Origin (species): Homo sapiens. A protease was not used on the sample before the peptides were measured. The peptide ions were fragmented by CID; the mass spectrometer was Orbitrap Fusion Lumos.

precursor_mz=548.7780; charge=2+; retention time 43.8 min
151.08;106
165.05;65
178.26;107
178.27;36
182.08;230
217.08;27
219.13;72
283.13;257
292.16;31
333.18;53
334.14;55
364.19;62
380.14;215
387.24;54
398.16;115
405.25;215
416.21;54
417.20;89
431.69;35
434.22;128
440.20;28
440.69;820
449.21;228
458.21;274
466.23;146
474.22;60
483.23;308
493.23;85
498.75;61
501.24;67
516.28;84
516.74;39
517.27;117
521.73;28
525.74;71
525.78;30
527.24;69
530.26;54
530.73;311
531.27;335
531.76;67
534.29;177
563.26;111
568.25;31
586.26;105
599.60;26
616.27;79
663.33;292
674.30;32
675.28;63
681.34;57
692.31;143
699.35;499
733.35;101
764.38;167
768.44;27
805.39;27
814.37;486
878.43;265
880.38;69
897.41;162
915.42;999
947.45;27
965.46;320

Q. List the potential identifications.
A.
- KYLEETNSL (confidence 0.99)

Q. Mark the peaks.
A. y2 = 219.13 | b2 = 292.16 | y3 = 333.18 | b3-H2O = 387.24 | b3 = 405.25 | y4-H2O = 416.21 | y4-NH3 = 417.20 | y4 = 434.22 | b8-H2O^2 = 474.22 | b8^2 = 483.23 | b4-H2O = 516.28 | b4-NH3 = 517.27 | b4 = 534.29 | y5 = 563.26 | b5 = 663.33 | y6-H2O = 674.30 | y6-NH3 = 675.28 | y6 = 692.31 | b6 = 764.38 | y7 = 805.39 | b7 = 878.43 | b8-H2O = 947.45 | b8 = 965.46

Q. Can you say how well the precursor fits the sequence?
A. Since the calculated m/z is 548.7797, the error works out to -3.1 ppm.

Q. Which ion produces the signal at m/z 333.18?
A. The ion y3 gives the peak at m/z 333.18; it corresponds to the last 3 residues (NSL), charge 1+.